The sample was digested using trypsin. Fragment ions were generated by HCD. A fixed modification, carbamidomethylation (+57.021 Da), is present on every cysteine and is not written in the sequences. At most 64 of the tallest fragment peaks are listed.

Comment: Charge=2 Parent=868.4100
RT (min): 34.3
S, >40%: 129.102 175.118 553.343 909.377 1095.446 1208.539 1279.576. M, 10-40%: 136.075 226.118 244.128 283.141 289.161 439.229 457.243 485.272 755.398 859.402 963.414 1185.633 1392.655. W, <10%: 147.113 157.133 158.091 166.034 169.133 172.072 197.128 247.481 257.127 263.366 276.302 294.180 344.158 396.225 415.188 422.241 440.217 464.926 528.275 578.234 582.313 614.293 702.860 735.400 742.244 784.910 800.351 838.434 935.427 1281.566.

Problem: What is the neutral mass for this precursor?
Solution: Evaluating 2 × (m/z − 1.00728) gives 1734.805 Da.

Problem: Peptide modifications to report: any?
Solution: Yes. The peptide carries the following: carbamylation on the N-terminus.

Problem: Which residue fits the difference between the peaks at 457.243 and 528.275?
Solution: The distance between the peaks is 71.032, which fits the residue mass of alanine (A), 71.037.

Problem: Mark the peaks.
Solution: y1-NH3+ (158.091), y1+ (175.118), int DK (244.128), y2+ (289.161), b3+ (344.158), b4-H2O+ (439.229), b4-NH3+ (440.217), b4+ (457.243), b5+ (528.275), y4+ (578.234), parent-H2O++ (859.402), y7+ (909.377), y8+ (1095.446), y9+ (1208.539), y10+ (1279.576), y11+ (1392.655)

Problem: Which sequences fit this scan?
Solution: (carb)-GDKIAIWTTECENR
P(correct): 0.99

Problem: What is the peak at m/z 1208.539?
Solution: m/z 1208.539 is labelled y9+, which refers to the last 9 residues (IWTTECENR), charge 1+.